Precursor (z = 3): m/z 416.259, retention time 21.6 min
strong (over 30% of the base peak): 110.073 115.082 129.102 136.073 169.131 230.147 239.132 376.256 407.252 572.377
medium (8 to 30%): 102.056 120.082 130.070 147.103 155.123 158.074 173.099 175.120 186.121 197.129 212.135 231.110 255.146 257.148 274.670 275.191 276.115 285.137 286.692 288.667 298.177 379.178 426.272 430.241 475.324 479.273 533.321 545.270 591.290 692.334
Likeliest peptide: KHNVPVPVTKK [0.99]
PTMs: none
Molecular formula: C57H99N17O14
Theoretical neutral mass: 1245.7557 Da
Order not fixed by the main ion series: K1-V4, T9-K11
Annotated peaks: 110.073 (H immonium), 129.102 (y1-H2O), 286.692 (y5^2+), 288.667 (b5^2+), 298.177 (internal-PVT), 376.256 (y3), 426.272 (internal-PVTK), 475.324 (y4), 479.273 (b4), 572.377 (y5)

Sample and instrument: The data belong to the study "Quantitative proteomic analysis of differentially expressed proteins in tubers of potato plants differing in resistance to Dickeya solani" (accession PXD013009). Biological source: Solanum tuberosum. The study compares tuber proteomes of potato cultivars and diploid Solanum hybrid clones that are highly resistant or susceptible to the soft-rot bacterium Dickeya solani. Tubers were wounded and inoculated with bacteria, mock-inoculated with water, or left intact, and sampled 8 hours later for label-free proteomics. Recorded for this sample: material: tuber tissue. Proteolysis: trypsin. For these measurements the instrument was Q Exactive.